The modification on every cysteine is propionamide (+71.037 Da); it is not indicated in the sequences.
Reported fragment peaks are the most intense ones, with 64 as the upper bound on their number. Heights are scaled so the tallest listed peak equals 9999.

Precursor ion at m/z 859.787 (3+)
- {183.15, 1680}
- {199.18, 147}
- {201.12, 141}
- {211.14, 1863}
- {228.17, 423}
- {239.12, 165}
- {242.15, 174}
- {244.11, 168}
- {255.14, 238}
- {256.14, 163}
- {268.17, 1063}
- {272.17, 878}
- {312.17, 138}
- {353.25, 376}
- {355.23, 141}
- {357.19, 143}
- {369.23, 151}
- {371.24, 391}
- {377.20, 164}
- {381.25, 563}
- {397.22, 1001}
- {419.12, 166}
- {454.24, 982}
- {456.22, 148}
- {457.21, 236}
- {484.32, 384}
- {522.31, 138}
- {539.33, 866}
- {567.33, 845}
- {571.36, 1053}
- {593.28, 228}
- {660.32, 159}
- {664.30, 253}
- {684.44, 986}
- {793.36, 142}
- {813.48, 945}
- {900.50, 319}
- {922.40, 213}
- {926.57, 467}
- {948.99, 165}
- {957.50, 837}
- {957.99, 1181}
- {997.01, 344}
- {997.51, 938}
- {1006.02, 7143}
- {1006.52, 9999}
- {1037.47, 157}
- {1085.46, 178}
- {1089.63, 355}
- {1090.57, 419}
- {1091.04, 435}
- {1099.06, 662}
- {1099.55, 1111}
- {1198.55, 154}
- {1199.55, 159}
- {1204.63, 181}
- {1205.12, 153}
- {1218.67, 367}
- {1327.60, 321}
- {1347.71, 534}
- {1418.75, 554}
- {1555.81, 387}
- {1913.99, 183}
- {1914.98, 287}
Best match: GLPLWPPFNHAEEYLEISLVPR (very high, 99%)
Mods: none | Monoisotopic mass: 2576.3427 Da | Explained intensity: 85% | Bond coverage: 16 of 21 | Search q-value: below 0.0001 | Order taken from the database: G1-P3, P7-N9, P21-R22
What each peak is:
- {183.15, 1680} [int. LP-CO]
- {199.18, 147} [?]
- {201.12, 141} [int. IS]
- {211.14, 1863} [int. LP]
- {228.17, 423} [?]
- {239.12, 165} [?]
- {242.15, 174} [?]
- {244.11, 168} [?]
- {255.14, 238} [y2-NH3]
- {256.14, 163} [?]
- {268.17, 1063} [b3]
- {272.17, 878} [y2]
- {312.17, 138} [?]
- {353.25, 376} [a4]
- {355.23, 141} [?]
- {357.19, 143} [?]
- {369.23, 151} [?]
- {371.24, 391} [y3]
- {377.20, 164} [?]
- {381.25, 563} [b4]
- {397.22, 1001} [int. PLW]
- {419.12, 166} [?]
- {454.24, 982} [?]
- {456.22, 148} [int. PPFN]
- {457.21, 236} [?]
- {484.32, 384} [y4]
- {522.31, 138} [?]
- {539.33, 866} [a5]
- {567.33, 845} [b5]
- {571.36, 1053} [y5]
- {593.28, 228} [int. PPFNH]
- {660.32, 159} [?]
- {664.30, 253} [?]
- {684.44, 986} [y6]
- {793.36, 142} [?]
- {813.48, 945} [y7]
- {900.50, 319} [?]
- {922.40, 213} [?]
- {926.57, 467} [y8]
- {948.99, 165} [y16-NH3^2]
- {957.50, 837} [y16^2]
- {957.99, 1181} [y16^2+i]
- {997.01, 344} [y17-H2O^2]
- {997.51, 938} [y17-NH3^2]
- {1006.02, 7143} [y17^2]
- {1006.52, 9999} [y17^2+i]
- {1037.47, 157} [?]
- {1085.46, 178} [?]
- {1089.63, 355} [y9]
- {1090.57, 419} [?]
- {1091.04, 435} [?]
- {1099.06, 662} [y18^2]
- {1099.55, 1111} [y18^2+i]
- {1198.55, 154} [?]
- {1199.55, 159} [?]
- {1204.63, 181} [?]
- {1205.12, 153} [?]
- {1218.67, 367} [y10]
- {1327.60, 321} [?]
- {1347.71, 534} [y11]
- {1418.75, 554} [y12]
- {1555.81, 387} [y13]
- {1913.99, 183} [y16]
- {1914.98, 287} [y16+i]

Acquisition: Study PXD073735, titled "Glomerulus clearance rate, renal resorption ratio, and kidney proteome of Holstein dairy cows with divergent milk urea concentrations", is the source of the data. The origin of the sample is Bos taurus. Sample details: strain: German Holstein; material: kidney cortex and medulla; medium: total mixed ration, 15% crude protein. Digestion: trypsin. Measurements were performed with Q Exactive HF as the instrument.